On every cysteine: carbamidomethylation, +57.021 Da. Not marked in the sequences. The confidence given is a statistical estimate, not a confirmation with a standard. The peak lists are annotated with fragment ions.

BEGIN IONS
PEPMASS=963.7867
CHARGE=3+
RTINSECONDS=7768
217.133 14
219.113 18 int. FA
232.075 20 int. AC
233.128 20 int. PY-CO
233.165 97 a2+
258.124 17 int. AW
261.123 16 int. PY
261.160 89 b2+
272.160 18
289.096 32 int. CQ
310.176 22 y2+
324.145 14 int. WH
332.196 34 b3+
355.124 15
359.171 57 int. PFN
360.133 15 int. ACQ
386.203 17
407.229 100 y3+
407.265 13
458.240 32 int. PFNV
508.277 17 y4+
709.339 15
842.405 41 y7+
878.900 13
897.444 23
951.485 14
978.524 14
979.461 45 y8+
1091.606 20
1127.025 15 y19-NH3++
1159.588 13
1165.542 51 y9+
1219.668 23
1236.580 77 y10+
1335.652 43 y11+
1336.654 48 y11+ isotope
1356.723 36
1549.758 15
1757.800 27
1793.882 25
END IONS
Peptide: LFACQQDFSPFNVVAWHGNYTPYK - good, 90%
PTMs: only the fixed ones
Molecular formula: C136H185N33O36S
Precursor mass error: +0.1 ppm
Intensity explained: 75%
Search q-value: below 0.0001
Source protein: Homogentisate 1,2-dioxygenase (hgd, A0A8C4HIJ2)

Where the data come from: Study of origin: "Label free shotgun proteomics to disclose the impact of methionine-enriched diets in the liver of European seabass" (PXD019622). The sample is from Dicentrarchus labrax. For digestion, trypsin was used. The instrument was Q Exactive.